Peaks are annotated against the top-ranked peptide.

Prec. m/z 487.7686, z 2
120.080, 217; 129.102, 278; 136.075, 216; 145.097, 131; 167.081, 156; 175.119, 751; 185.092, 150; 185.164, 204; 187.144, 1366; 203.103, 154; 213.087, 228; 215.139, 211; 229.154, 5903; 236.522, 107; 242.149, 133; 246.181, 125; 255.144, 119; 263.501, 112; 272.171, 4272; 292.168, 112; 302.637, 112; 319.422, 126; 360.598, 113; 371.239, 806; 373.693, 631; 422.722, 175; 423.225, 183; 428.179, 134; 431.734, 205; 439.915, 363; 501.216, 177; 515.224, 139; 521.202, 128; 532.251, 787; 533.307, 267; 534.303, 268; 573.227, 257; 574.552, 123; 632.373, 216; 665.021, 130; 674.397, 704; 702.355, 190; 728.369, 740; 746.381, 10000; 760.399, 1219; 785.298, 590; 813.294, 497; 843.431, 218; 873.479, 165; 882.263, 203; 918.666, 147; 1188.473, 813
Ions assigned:
m/z 136.075: imm(Y)
m/z 185.092: internal-PD-28
m/z 187.144: a2
m/z 213.087: internal-PD
m/z 215.139: b2
m/z 229.154: y2
m/z 371.239: b3
m/z 373.693: b6^2
m/z 423.225: y4-18
m/z 532.251: internal-RYPD
m/z 534.303: b4
m/z 728.369: b6-18
m/z 746.381: b6
m/z 760.399: y6
m/z 843.431: b7
m/z 873.479: y7
Candidate sequences: {"TIRYPDPL": "confident"}
Modifications: none
Chemical formula: C45H71N11O13
Mass error: -0.7 ppm
Share of listed intensity explained: 65%
Bond coverage: 6 of 7
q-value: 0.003
Cleavage: one end was not made by the enzyme
Order taken from the database: P5-D6

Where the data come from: The analysed material came from Arabidopsis thaliana. The sample: strain: Col-0; extract: anti-YFP co-immunoprecipitate. Cleaved with trypsin. What were the spectra measured on? Q Exactive. Fragments with a clear isotope pattern were recalculated as singly charged ions.